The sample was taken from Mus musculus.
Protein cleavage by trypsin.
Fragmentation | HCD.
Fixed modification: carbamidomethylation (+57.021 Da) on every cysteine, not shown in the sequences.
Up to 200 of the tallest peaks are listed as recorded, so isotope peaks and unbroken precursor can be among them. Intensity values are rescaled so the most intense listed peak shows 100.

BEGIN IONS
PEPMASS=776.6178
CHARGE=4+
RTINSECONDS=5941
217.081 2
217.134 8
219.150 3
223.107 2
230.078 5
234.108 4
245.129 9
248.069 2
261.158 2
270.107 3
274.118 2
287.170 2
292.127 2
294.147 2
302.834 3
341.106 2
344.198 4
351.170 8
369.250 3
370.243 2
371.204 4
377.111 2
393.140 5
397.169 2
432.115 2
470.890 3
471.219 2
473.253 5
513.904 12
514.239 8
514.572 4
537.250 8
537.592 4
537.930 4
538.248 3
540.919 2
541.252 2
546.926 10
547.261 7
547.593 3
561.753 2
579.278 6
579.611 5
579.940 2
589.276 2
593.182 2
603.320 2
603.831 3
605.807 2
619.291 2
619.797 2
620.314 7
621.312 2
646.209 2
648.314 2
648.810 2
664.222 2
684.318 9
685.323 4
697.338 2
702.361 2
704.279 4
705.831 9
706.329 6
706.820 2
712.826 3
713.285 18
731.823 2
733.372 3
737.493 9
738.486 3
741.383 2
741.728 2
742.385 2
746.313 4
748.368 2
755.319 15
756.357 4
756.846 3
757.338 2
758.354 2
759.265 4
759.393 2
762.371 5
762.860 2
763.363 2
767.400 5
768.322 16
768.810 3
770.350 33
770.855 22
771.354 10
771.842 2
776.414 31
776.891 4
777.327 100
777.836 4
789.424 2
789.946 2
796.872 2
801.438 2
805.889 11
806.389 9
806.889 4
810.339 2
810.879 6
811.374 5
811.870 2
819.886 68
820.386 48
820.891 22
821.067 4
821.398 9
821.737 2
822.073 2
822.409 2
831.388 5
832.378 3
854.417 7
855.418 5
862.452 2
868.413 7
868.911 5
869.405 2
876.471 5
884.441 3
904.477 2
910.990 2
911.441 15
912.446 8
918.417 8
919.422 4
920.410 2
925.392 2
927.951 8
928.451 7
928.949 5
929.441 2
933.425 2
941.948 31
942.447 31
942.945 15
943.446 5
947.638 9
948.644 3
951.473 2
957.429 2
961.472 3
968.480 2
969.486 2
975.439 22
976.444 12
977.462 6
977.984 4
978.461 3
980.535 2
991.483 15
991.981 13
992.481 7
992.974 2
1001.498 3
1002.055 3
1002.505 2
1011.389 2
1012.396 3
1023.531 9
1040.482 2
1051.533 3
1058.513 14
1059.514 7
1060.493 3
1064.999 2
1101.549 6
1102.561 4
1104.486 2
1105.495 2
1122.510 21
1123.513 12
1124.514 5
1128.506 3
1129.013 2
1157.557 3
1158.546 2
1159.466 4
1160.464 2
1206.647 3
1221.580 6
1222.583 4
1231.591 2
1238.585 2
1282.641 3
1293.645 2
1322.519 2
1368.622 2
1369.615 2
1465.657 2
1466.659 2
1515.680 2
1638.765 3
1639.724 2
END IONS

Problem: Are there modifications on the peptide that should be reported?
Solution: Yes, the peptide has oxidation on M26.

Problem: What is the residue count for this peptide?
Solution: Its length is 27 residues.

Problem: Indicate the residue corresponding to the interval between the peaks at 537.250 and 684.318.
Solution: Observed 147.068, residue mass 147.068, matched to phenylalanine (F).

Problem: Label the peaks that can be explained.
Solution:
y2 +M[+15.9949]K: 294.15
y3 +G: 351.17
y4 +W: 537.25
y5 +F: 684.32
y6 +F: 831.39
y7 +S: 918.42
y8 +G: 975.44
y9 +F: 1122.51
y9++: 561.75
y10 +V: 1221.58
y16++: 933.43
b3 +DVR: 371.20
b7: 801.44
b10 +NAD: 1101.55
b12++ +HG: 648.31
b13++ +D: 705.83
b13+++: 470.89
b14++ +E: 770.35
b14+++: 513.90
b15 +V: 1638.77
b15++: 819.89
b15+++: 546.93
b16++ +P: 868.41
b16+++: 579.28
b17++ +F: 941.95
b18++ +V: 991.48
y3-CH4SO: 287.17
y4-CH4SO: 473.25
y7-CH4SO: 854.42
y8-CH4SO: 911.44
y8-H2O: 957.43
y9-CH4SO: 1058.51
b15-H2O++: 810.88
int PF-CO: 217.13
int PF: 245.13
int FGS-H2O: 274.12
int FGS: 292.13
int VPF: 344.20
int FFWG: 538.25
b14+++ isotope: 514.24
b14+++ 2nd isotope: 514.57
b15+++ isotope: 547.26
b15+++ 2nd isotope: 547.59
b16+++ isotope: 579.61
b16+++ 2nd isotope: 579.94
b12++ isotope: 648.81
y5 isotope: 685.32
b13++ isotope: 706.33
b14++ isotope: 770.86
b14++ 2nd isotope: 771.35
b15-H2O++ isotope: 811.37
b15-H2O++ 2nd isotope: 811.87
b15++ isotope: 820.39
b15++ 2nd isotope: 820.89
b15++ 3rd isotope: 821.40
y7-CH4SO isotope: 855.42
b16++ isotope: 868.91
y8-CH4SO isotope: 912.45
y7 isotope: 919.42
b17++ isotope: 942.45
b17++ 2nd isotope: 942.95
b17++ 3rd isotope: 943.45
y8 isotope: 976.44
b18++ isotope: 991.98
b18++ 2nd isotope: 992.48
b18++ 3rd isotope: 992.97
y9-CH4SO isotope: 1059.51
b10 isotope: 1102.56
y9 isotope: 1123.51
y9 2nd isotope: 1124.51
y10 isotope: 1222.58

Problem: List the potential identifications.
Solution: DVRPPHVNADHGDEVPFVFGSFFWGM[+15.9949]K
Conf.: 0.99

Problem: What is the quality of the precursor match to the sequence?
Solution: The m/z should be 776.6184 in theory, so the error is -0.8 ppm.